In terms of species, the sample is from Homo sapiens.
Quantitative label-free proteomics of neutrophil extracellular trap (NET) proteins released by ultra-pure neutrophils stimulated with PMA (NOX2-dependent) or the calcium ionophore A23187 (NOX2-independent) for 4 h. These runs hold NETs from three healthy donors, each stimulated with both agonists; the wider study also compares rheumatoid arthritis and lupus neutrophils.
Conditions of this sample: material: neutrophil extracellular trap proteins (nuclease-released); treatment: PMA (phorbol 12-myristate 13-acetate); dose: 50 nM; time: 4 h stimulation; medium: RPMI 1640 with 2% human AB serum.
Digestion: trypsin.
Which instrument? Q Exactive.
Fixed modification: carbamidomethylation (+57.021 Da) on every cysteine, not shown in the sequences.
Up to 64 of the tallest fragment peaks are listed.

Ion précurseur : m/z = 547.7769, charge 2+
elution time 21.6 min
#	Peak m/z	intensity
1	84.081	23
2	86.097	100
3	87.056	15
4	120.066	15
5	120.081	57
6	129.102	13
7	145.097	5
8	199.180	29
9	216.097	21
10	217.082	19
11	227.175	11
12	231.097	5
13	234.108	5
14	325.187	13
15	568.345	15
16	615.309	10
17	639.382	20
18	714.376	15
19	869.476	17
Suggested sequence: KGTDVNVFNT
Assignment confidence: fairly confident
Modifications: none
Elemental formula: C47H75N13O17
Calculated mass: 1093.5404 Da
Precursor error: -1.0 ppm
Explained intensity: 44%
Cleavages seen: 4 of 9
Source protein: Annexin A1 (ANXA1, P04083)
Location: 214-223
Protein's organism: Homo sapiens
Observed mass: 1093.539 Da
Peptide ends: one end was not made by the enzyme
Explained peaks: 120.066 y1+; 234.108 y2+; 615.309 b6+; 714.376 b7+; 216.097 y2-H2O+; 217.082 y2-NH3+; 84.081 immonium K-NH3; 87.056 immonium N; 120.081 immonium F